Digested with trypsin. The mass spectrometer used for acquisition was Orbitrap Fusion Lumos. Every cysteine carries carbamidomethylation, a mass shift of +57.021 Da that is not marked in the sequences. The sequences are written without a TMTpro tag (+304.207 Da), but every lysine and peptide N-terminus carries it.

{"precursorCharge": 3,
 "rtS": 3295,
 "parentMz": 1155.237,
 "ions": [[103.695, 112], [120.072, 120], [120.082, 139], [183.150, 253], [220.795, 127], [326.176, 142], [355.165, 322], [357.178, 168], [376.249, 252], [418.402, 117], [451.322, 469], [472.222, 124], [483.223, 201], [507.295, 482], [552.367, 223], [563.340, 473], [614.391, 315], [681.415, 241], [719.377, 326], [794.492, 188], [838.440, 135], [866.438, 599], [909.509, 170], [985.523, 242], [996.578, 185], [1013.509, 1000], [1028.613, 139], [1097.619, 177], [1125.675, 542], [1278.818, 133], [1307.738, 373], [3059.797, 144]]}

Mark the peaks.
451.322 y1 +K, 552.367 y2 +T, 681.415 y3 +E, 794.492 y4 +L, 909.509 y5 +D, 1097.619 y7 +TS, 1307.738 y9 +PI, 376.249 b1 +A, 507.295 b2 +M, 719.377 b4 +PD, 866.438 b5 +F, 1013.509 b6 +F, 838.440 a5, 357.178 QVE internal, 472.222 CPIT internal, 483.223 PEQQ internal, 120.082 immonium F

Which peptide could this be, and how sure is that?
1) AMPDFFPEQQVEDSACPITSDLETK, confident

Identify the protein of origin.
480-kDa ankyrinG (Ank3, W6PPR4), residues 2809 to 2833.

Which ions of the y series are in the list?
y1, y2, y3, y4, y5, y7 and y9.